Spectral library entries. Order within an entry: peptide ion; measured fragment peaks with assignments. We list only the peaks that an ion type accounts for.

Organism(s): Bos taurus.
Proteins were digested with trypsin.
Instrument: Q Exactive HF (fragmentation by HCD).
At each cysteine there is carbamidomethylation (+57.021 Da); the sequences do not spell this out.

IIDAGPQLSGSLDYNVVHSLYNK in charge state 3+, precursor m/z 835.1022
147.113 21 y1+
199.180 100 a2+
226.119 29 int. PQ
227.175 33 b2+
261.157 16 y2+
283.141 17 int. GPQ
342.201 41 b3+
357.175 24 int. IDAG
413.239 7 b4+
424.219 18 y3+
470.257 8 b5+
537.301 10 y4+
624.338 23 y5+
695.360 7 b7+
761.392 28 y6+
860.453 18 y7+
1017.515 19 y18++
1046.024 14 y19++
1046.519 20 y19++ 13C
1073.554 12 y9+
1130.547 10 y21-NH3++
1236.622 12 y10+
1608.796 15 y14+
1695.815 24 y15+
Confidence: 99%

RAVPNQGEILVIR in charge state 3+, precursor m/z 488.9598
158.093 10 y1-NH3+
175.119 62 y1+
271.176 26 y2-NH3+
288.203 46 y2+
299.219 23 a3+
327.214 100 b3+
387.273 33 y3+
500.357 61 y4+
538.310 44 b5+
613.440 59 y5+
666.363 8 b6+
742.478 10 y6+
799.501 38 y7+
852.435 15 b8+
Confidence: 99%

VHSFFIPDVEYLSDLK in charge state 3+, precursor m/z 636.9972
147.114 48 y1+
237.133 45 b2+
260.196 81 y2+
462.260 49 y4+
575.345 74 y5+
618.301 100 b5+
731.384 92 b6+
738.394 84 y6+
867.449 61 y7+
1178.584 83 y10+
Confidence: 99%

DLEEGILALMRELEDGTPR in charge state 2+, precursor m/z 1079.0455
175.118 5 y1+
201.123 3 a2+
229.118 2 b2+
255.145 10 y2-NH3+
272.171 7 y2+
358.161 2 b3+
373.218 2 y3+
412.229 10 y4-H2O+
430.240 100 y4+
544.223 4 b5+
545.267 13 y5+
629.313 2 a6+
657.305 4 b6+
674.313 1 y6+
770.388 2 b7+
787.396 4 y7+
835.948 12 y15++
841.429 2 b8+
900.469 8 y16++
916.430 3 y8+
954.505 1 b9+
964.986 1 y17++
1012.520 2 y18-H2O++
1021.530 30 y18++
1055.521 2 y9-NH3+
1070.040 15 parent-H2O++
1070.535 29 parent-NH3++
1186.553 3 y10-NH3+
1241.653 3 b11+
1299.636 3 y11-NH3+
1370.681 7 b12+
1612.821 11 b14+
1653.855 1 y15-NH3+
1710.826 2 b15-NH3+
1727.852 55 b15+
1885.931 4 b17+
Confidence: 99%

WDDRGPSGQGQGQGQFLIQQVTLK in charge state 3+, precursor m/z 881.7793
147.113 51 y1+
159.092 42 imm(W)
186.088 47 int. GQ
200.141 15 int. QV-CO
201.123 21 int. VT
228.134 17 int. QV
260.197 30 y2+
261.161 15 int. FL
361.245 79 y3+
588.369 24 y5+
699.398 27 y6-NH3+
716.428 69 y6+
814.356 27 b7+
829.516 100 y7+
942.600 80 y8+
999.415 36 b9+
1056.455 28 b10+
1089.662 91 y9+
1184.513 29 b11+
1274.737 69 y11+
Confidence: 99%